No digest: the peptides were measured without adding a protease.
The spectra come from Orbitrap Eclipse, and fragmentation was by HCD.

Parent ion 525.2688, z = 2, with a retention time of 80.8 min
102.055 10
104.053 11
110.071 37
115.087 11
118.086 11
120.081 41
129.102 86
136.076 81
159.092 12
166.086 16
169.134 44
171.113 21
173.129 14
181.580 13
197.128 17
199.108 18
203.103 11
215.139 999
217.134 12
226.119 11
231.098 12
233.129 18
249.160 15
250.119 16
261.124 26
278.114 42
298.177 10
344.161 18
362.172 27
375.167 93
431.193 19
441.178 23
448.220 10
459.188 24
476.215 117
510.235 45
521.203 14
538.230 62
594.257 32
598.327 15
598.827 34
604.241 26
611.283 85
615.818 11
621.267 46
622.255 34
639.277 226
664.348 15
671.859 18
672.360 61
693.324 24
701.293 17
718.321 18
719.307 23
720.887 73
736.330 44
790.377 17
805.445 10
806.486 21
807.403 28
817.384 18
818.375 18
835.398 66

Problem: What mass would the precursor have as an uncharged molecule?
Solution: Applying (m/z − 1.00728) × 2 yields 1048.523 Da.

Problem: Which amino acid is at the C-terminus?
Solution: V, valine.

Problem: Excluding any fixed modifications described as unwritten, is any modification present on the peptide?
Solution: Nope.

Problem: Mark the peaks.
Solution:
y1	118.086
y2	215.139
b2	199.108
b3	362.172
b4	476.215
b5	639.277
b6	736.330
b7	835.398
y2-H2O	197.128
b3-H2O	344.161
b4-NH3	459.188
b5-H2O	621.267
b5-NH3	622.255
b6-H2O	718.321
b6-NH3	719.307
b7-H2O	817.384
b7-NH3	818.375
a2	171.113
a4	448.220
a5	611.283
a7	807.403
int PY-CO	233.129
int YN-CO	250.119
int PY	261.124
int YN	278.114
int PYN	375.167
int YNY	441.178
int PYNY	538.230
immonium Y	136.076

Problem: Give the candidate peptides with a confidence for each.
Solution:
- TPYNYPVPV (0.99)